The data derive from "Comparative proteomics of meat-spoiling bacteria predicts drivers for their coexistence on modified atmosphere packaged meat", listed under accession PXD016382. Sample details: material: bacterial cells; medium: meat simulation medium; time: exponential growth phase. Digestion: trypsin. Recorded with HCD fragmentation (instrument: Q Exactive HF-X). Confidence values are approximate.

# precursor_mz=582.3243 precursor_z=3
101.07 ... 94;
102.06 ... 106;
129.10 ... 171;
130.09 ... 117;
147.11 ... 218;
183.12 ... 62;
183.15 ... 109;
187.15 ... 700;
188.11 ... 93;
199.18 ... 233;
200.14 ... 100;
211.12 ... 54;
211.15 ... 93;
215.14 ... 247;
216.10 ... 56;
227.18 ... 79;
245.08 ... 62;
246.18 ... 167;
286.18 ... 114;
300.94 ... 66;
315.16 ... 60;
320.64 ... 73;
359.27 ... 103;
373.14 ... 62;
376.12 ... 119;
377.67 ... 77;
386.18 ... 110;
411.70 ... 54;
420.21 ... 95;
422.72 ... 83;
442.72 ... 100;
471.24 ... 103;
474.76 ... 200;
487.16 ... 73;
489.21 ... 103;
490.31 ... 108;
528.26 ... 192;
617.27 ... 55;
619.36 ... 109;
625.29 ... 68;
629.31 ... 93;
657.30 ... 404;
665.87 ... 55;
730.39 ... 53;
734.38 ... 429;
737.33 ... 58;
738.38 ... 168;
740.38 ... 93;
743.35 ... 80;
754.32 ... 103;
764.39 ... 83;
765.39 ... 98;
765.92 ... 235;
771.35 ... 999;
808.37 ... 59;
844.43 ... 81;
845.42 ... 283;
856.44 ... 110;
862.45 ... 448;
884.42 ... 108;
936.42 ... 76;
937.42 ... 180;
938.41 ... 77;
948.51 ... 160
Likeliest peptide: TLAELEGKVDADEVKK
Posterior probability: 90%
Other possibilities: none close
Calculated mass: 1743.9254 Da; Intensity explained: 21%; Bonds covered: 4 of 15; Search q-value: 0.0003; Source protein: Chaperone protein DnaK (dnaK, A0AAW9JWT8); Precursor neutral mass: 1743.951 Da; Order not fixed by the main ion series: T1-L2, L5-K15
Peak identities:
102.06	Imm-E
129.10	y(1)-H2O
130.09	y(1)-NH3
147.11	y(1)
187.15	a(2)
215.14	b(2)
286.18	b(3)
665.87	y(12)++
730.39	y(13)++
765.92	y(14)++